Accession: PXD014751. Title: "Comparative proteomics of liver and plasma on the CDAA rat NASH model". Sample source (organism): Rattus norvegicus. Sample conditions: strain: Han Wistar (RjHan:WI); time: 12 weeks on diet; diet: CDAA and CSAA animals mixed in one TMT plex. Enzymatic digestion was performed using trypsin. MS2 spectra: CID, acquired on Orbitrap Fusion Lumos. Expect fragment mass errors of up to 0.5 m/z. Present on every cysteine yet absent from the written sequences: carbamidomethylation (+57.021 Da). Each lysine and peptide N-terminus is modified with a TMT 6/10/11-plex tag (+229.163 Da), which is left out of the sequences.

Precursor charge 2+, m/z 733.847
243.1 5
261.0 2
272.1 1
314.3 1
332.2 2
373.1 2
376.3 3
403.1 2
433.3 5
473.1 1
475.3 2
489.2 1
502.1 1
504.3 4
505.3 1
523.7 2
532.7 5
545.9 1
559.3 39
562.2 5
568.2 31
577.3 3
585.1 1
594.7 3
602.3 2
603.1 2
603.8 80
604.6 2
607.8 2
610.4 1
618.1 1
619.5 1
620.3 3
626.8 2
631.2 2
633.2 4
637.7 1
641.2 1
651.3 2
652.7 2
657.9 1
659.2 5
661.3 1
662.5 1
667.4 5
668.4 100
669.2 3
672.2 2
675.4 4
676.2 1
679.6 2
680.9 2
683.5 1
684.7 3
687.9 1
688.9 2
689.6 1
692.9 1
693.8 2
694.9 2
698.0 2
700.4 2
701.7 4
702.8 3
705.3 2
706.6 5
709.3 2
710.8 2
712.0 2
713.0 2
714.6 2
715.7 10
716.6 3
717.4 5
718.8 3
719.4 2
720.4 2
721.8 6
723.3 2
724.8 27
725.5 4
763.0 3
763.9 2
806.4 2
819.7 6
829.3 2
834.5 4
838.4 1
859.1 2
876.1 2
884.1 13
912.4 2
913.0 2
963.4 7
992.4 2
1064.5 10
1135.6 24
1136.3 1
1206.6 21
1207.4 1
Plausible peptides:
#1 MDTQEETAAEL 99%
Bonds covered: 7 of 10; Observed mass: 1465.679 Da; Termini: one end was not made by the enzyme; Order not fixed by the main ion series: M1-T3, E10-L11
Annotated peaks: [(261.0, "y2"), (332.2, "y3"), (504.3, "y5"), (633.2, "y6"), (577.3, "b3"), (705.3, "b4"), (834.5, "b5"), (963.4, "b6"), (1064.5, "b7"), (1135.6, "b8"), (1206.6, "b9"), (243.1, "y2-H2O"), (559.3, "b3-H2O"), (724.8, "parent-H2O^2+"), (505.3, "y5 isotope")]